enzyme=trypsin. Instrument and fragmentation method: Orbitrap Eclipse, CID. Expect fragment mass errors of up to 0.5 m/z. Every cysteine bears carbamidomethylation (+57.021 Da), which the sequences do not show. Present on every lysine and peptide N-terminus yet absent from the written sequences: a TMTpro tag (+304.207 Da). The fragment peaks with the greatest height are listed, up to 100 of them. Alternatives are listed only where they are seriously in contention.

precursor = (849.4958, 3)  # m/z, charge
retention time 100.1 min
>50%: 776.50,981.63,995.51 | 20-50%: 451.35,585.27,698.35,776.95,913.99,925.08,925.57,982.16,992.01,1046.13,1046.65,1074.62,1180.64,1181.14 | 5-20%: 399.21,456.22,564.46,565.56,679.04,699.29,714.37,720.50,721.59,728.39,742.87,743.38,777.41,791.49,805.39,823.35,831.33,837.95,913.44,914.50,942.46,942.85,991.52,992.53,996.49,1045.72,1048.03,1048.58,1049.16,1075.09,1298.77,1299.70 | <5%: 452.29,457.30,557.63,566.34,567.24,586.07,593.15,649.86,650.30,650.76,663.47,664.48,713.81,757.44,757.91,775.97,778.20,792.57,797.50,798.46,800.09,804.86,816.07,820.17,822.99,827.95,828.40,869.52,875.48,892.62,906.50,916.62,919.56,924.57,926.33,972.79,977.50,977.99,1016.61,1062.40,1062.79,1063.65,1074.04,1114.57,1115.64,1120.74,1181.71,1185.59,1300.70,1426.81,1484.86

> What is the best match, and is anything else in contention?
FIVLDGLGKPTVLEGPDPA (very high)

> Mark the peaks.
399.21 y4, 456.22 y5, 457.30 y5 isotope, 567.24 y6-H2O, 585.27 y6, 586.07 y6 isotope, 698.35 y7, 699.29 y7 isotope, 714.37 y11^2, 776.50 b9^2, 797.50 y8, 827.95 y14^2, 892.62 b5, 925.08 b12^2, 942.46 y16^2, 981.63 b13^2, 992.01 y17^2, 995.51 y10, 996.49 y10 isotope, 1046.13 b14^2, 1048.58 y18^2, 1062.79 b7, 1074.62 b15^2, 1180.64 b17^2, 1484.86 y12

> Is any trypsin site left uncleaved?
There are none.